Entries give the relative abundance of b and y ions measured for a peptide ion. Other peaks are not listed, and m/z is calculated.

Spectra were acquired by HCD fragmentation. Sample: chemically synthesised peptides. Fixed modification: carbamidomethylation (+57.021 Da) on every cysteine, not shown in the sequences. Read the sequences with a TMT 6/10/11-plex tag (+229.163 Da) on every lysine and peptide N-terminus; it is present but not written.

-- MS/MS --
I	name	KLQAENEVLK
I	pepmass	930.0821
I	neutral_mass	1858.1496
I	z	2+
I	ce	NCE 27
           m/z    intensidade     atribuição
       376.276          100.0             y1
       489.360           61.0             y2
       587.428           59.0             b1
       588.428           39.0             y3
       685.906           23.0           b8++
       700.512           30.0             b2
       717.471           15.0             y4
       742.448           25.0           b9++
       828.571           25.0             b3
       831.514           34.0             y5
      1028.651           20.0             b5
      1031.593           22.0             y7
      1159.652           22.0             y8
      1271.736           23.0             b7
      1272.736           37.0             y9
      1370.804           23.0             b8
      1483.888           41.0             b9

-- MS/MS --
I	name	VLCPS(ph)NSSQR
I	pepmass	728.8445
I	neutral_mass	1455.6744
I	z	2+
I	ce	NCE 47
           m/z    intensidade     atribuição
       175.119           59.0             y1
       303.178           10.0             y2
       329.239          100.0             b1
       390.210           10.0             y3
       442.323           64.0             b2
       477.242            8.0             y4
       591.284            7.0             y5
       602.353           38.0             b3

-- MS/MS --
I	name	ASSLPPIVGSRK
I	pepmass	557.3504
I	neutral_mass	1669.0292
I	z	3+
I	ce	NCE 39
           m/z    intensidade     atribuição
       266.692            1.0           y2++
       301.207           16.0             b1
       310.208            2.0           y3++
       338.719            3.0           y4++
       376.276           18.0             y1
       388.239            9.0             b2
       444.795            1.0           y6++
       475.271           39.0             b3
       493.321            9.0           y7++
       541.848           96.0           y8++
       588.355          100.0             b4
       598.390           10.0           y9++
       641.906            7.0          y10++
       647.888            6.0          b11++
       676.430            8.0             y4
       685.422           24.0          y11++
       775.499            6.0             y5
       888.583            2.0             y6
       895.545            7.0             b7
       985.636           12.0             y7
       994.613            1.0             b8
      1082.688           24.0             y8

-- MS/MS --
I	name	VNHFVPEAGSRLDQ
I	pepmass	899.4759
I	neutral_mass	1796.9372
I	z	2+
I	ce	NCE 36
           m/z    intensidade     atribuição
       147.076            4.0             y1
       262.103            5.0             y2
       329.239           57.0             b1
       375.187            2.0             y3
       443.282           63.0             b2
       526.790            3.0           b7++
       531.289            3.0             y4
       580.340           71.0             b3
       618.321            6.0             y5
       675.342            6.0             y6
       712.386           11.0          b11++
       727.409           77.0             b4
       746.379           35.0             y7
       768.928            2.0          b12++
       826.477          100.0             b5
       875.422            5.0             y8
       972.474           85.0             y9
      1052.573            8.0             b7
      1071.543           26.0            y10
      1218.611           22.0            y11
      1355.670           10.0            y12
      1469.713           10.0            y13

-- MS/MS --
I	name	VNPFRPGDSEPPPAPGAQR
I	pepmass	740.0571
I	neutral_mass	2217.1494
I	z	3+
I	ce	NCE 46
           m/z    intensidade     atribuição
       175.119           61.0             y1
       264.648            8.0           y5++
       300.167            1.0           y6++
       303.178            7.0             y2
       329.239           44.0             b1
       348.693            4.0           y7++
       374.215            4.0             y3
       397.219           11.0           y8++
       422.256            9.0           b5++
       431.236            6.0             y4
       443.282          100.0             b2
       528.289           45.0             y5
       540.334            8.0             b3
       556.806           48.0           b8++
       599.326           13.0             y6
       600.322           15.0           b9++
       664.843           40.0          b10++
       687.403           19.0             b4
       696.379           44.0             y7
       713.370           20.0          b11++
       761.896            4.0          b12++
       793.432           36.0             y8
       888.445            2.0          y17++
       890.484           66.0             y9
       958.497           10.0          b17++
      1019.527            2.0            y10
      1106.559           11.0            y11
      1112.605           11.0             b8
      1199.637            2.0             b9
      1328.680            4.0            b10
      1375.660            9.0            y14

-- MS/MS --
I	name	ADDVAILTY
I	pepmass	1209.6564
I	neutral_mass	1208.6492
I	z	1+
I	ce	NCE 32
           m/z    intensidade     atribuição
       301.207            3.0             b1
       416.234           10.0             b2
       531.261           60.0             b3
       630.330           37.0             b4
       701.367          100.0             b5
       814.451           73.0             b6
       927.535           38.0             b7
      1028.583           11.0             b8

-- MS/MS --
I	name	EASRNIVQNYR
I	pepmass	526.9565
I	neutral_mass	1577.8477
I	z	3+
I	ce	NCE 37
           m/z    intensidade     atribuição
       175.119           47.4             y1
       337.195           26.3           b4++
       338.182           10.5             y2
       359.213           15.8             b1
       394.217           21.1           b5++
       430.250           21.1             b2
       450.759           26.3           b6++
       452.225           21.1             y3
       500.293           36.8           b7++
       517.282           26.3             b3
       564.322           52.6           b8++
       575.310            5.3           y9++
       580.284           84.2             y4
       610.828           42.1          y10++
       621.344          100.0           b9++
       679.352           94.7             y5
       702.875           36.8          b10++
       792.436           36.8             y6
       906.479           42.1             y7

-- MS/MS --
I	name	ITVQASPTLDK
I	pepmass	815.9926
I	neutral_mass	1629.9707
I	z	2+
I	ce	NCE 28
           m/z    intensidade     atribuição
       343.254           56.0             b1
       376.276          100.0             y1
       444.302           29.0             b2
       491.303           14.0             y2
       543.370           41.0             b3
       604.387            5.0             y3
       671.429           40.0             b4
       705.434            4.0             y4
       742.466           36.0             b5
       802.487           59.0             y5
       829.498           52.0             b6
       889.519           39.0             y6
       960.556           30.0             y7
      1027.599            3.0             b8
      1088.615           27.0             y8
      1140.683            5.0             b9
      1187.683           12.0             y9
      1255.710           40.0            b10
      1288.731           33.0            y10

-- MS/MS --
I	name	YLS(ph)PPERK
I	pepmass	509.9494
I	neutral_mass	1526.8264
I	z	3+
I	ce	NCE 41
           m/z    intensidade     atribuição
       266.692           17.0           y2++
       331.213            1.0           y3++
       376.276           30.0             y1
       379.740            9.0           y4++
       393.234           43.0             b1
       428.266          100.0           y5++
       506.318           14.0             b2
       532.377            2.0             y2
       758.472            3.0             y4
       855.525            2.0             y5

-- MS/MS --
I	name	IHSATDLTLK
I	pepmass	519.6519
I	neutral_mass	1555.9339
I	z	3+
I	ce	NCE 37
           m/z    intensidade     atribuição
       240.660           24.0           b2++
       284.176           38.0           b3++
       319.695           19.0           b4++
       343.254           17.0             b1
       370.219            9.0           b5++
       376.276           77.0             y1
       427.732          100.0           b6++
       480.313           29.0             b2
       484.274            4.0           b7++
       489.360           66.0             y2
       567.345           12.0             b3
       590.407           60.0             y3
       638.382            9.0             b4
       703.492           14.0             y4
       739.430            4.0             b5
       818.518            9.0             y5
       854.457           27.0             b6
       919.566            5.0             y6
       967.541            2.0             b7

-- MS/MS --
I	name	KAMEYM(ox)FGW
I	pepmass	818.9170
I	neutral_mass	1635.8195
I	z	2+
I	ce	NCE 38
           m/z    intensidade     atribuição
       205.097           21.0             y1
       262.119           22.0             y2
       409.187            3.0             y3
       459.778           89.0           b4++
       541.309          100.0           b5++
       587.428           14.0             b1
       614.827           27.0           b6++
       658.465            9.0             b2
       688.361            3.0           b7++
       716.872            3.0           b8++
       789.506            9.0             b3
       918.548           20.0             b4
      1081.612           14.0             b5
      1228.647            2.0             b6

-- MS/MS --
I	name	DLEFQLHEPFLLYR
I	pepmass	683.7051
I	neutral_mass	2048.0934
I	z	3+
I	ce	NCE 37
           m/z    intensidade     atribuição
       175.119           16.0             y1
       338.182            4.0             y2
       345.197           10.0             b1
       404.739            1.0           y6++
       451.266            5.0             y3
       458.281           14.0             b2
       537.790            3.0           y8++
       556.801            9.0           b7++
       564.350            5.0             y4
       587.324           56.0             b3
       621.322           11.0           b8++
       669.848            3.0           b9++
       711.419            5.0             y5
       734.392           33.0             b4
       743.382            3.0          b10++
       799.924            1.0          b11++
       808.472          100.0             y6
       862.451           64.0             b5
       937.514           25.0             y7
       975.535           37.0             b6
      1074.573           16.0             y8
      1187.657            4.0             y9

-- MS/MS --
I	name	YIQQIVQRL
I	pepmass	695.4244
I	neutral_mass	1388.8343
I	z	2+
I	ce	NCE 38
           m/z    intensidade     atribuição
       132.102            2.0             y1
       288.203           12.0             y2
       393.234          100.0             b1
       416.262           16.0             y3
       499.311            2.0           y8++
       506.318           59.0             b2
       515.330           23.0             y4
       628.414           16.0             y5
       629.877           22.0           b8++
       634.376           60.0             b3
       756.473           19.0             y6
       762.435           96.0             b4
       875.519           52.0             b5
       884.531           48.0             y7
       974.587           28.0             b6
       997.615           38.0             y8
      1102.646           11.0             b7